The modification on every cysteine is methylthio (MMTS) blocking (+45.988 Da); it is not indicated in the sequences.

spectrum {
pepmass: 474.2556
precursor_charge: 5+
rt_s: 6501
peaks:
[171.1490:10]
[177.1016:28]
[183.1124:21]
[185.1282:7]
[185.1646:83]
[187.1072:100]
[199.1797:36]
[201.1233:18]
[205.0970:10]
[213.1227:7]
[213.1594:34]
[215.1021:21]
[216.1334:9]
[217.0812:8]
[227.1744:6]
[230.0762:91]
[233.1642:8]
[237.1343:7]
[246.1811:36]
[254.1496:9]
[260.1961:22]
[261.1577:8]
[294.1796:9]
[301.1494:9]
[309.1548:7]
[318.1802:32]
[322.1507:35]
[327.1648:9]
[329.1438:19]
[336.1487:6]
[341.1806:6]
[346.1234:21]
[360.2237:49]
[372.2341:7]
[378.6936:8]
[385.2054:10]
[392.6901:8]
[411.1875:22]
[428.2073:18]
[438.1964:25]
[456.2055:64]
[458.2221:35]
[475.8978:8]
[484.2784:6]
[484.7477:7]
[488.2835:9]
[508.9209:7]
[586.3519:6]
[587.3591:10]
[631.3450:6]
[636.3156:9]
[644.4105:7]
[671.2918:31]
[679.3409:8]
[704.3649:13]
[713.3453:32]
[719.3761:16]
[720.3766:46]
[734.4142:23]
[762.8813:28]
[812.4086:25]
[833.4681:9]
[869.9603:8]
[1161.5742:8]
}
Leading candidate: LVDVGFLVVHQTHDKEQQFK (0.90)
Modified residues: none | Theoretical neutral mass: 2366.2383 Da | Precursor mass error: +1.4 ppm | Matched intensity: 19% | Cleavages seen: 8 of 19 | Neutral mass: 2366.242 Da | Order not fixed by the main ion series: L1-V2, D3-G5, H10-K15, E16-Q18, F19-K20
Matched peaks: 185.1646 (a2+), 213.1594 (b2+), 294.1796 (y2+), 475.8978 (y11+++), 484.2784 (b5+), 508.9209 (y12+++), 631.3450 (b6+), 679.3409 (y5+), 713.3453 (y11++), 762.8813 (y12++), 812.4086 (y13++)

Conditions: The sample was obtained from Saccharomyces cerevisiae. Sample details: material: whole cell lysate, affinity pulldown eluate; medium: YPD; time: mid-exponential phase. Cleaved with trypsin. The instrument in this experiment was Q Exactive.